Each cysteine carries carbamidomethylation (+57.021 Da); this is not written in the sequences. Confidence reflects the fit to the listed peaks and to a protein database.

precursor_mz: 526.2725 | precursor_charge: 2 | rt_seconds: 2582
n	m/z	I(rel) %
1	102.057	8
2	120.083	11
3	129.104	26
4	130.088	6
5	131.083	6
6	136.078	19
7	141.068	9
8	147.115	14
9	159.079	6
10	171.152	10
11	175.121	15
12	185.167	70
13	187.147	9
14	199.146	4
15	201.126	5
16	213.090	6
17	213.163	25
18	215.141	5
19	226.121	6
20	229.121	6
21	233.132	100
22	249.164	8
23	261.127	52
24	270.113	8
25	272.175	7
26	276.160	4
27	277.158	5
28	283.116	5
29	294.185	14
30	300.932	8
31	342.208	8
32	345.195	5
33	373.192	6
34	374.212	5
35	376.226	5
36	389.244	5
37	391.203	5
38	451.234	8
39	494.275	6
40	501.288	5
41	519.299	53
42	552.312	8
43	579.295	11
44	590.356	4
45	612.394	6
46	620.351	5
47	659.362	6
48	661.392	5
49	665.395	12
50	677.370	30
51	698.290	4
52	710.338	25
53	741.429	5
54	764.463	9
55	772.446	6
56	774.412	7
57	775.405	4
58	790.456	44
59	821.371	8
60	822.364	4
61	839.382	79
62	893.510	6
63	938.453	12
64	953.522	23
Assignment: LVEMQFER (0.99)
Mass error: +13.0 ppm | Observed mass: 1050.530 Da | Residues whose order the peaks leave open: F6-E7
Marked peaks: 102.057 is Imm-E | 120.083 is Imm-F | 175.121 is y1 | 185.167 is a2 | 213.163 is b2 | 342.208 is b3 | 451.234 is y3 | 579.295 is y4 | 710.338 is y5 | 821.371 is y6-H2O | 839.382 is y6 | 938.453 is y7

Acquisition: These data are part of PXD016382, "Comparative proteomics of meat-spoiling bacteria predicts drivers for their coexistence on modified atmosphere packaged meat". The digestion used trypsin. Run on Q Exactive HF-X, fragmented with HCD.